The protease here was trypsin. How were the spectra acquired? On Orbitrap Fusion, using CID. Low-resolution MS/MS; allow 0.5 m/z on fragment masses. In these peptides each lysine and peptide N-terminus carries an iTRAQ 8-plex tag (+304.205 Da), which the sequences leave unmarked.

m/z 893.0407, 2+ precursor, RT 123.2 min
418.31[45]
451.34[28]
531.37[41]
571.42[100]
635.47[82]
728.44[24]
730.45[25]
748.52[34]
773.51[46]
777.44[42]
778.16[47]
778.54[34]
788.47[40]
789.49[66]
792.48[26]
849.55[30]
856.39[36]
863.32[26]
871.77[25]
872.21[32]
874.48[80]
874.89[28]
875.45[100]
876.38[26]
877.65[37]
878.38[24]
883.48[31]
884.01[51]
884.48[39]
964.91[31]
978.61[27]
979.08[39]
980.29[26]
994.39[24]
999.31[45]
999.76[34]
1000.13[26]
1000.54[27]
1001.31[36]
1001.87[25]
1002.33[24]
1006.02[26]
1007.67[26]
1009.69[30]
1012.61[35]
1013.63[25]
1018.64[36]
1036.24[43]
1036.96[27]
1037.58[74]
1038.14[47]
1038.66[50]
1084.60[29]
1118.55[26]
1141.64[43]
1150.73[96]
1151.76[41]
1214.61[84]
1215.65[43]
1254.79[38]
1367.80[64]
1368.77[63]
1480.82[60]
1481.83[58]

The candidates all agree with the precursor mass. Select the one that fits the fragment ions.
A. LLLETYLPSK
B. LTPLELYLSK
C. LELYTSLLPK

Final answer: A, LLLETYLPSK. In terms of matched b and y ions, the counts are 14 for A, 3 for B and 3 for C.

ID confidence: 99%
Peak assignments: b(1) (418.31), y(1) (451.34), b(2) (531.37), y(7)(2+) (571.42), y(3) (635.47), y(4)-H2O (730.45), y(4) (748.52), b(4) (773.51), b(5) (874.48), parent-H2O(2+) (884.01), y(6) (1012.61), y(6) M+1 (1013.63), b(6) (1037.58), y(7) (1141.64), b(7) (1150.73), b(7) M+1 (1151.76), y(8) (1254.79), y(9) (1367.80), y(9) M+1 (1368.77)